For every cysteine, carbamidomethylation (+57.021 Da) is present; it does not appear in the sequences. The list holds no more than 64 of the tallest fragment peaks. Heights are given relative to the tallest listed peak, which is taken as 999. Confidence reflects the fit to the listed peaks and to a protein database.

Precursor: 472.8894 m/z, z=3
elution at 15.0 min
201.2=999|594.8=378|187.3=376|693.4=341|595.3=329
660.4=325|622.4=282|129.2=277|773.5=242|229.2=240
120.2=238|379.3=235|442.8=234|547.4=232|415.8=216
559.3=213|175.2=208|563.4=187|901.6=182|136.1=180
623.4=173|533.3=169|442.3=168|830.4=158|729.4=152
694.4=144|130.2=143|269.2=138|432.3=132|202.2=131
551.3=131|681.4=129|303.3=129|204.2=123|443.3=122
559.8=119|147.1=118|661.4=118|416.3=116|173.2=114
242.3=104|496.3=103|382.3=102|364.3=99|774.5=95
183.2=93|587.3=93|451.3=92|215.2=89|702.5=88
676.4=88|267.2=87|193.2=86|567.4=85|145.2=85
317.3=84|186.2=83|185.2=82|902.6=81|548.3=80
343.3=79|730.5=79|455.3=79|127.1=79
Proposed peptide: DLAGTEHAAGDFGR
Confidence in the match: 99%
Mods: none
Molecular formula: C59H89N19O22
Calculated monoisotopic mass: 1415.6430 Da
Mass error: +2.4 ppm
Matched intensity: 38%
Protein's organism: Nitrosopumilus maritimus
Order not shown by the fragments: D1-L2, A3-E6, G10-D11, F12-G13
Fragment ions: 120.2 -> immonium F, 175.2 -> y1, 201.2 -> a2, 229.2 -> b2, 379.3 -> y3, 415.8 -> y8++, 533.3 -> y5-H2O, 551.3 -> y5, 559.3 -> y11++ or a6, 587.3 -> b6, 594.8 -> y12++, 622.4 -> y6, 676.4 -> y7-NH3, 693.4 -> y7, 694.4 -> y7 iso1, 830.4 -> y8

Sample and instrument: Species of origin: Nitrosopumilus maritimus SCM1. Conditions of this sample: strain: SCM1; material: whole cells; medium: trace metal clean medium with 1 mM ammonia. Proteins were cut into peptides with trypsin. Note that the instrument was Orbitrap Fusion. The fragment scans are low resolution (about ±0.5 m/z).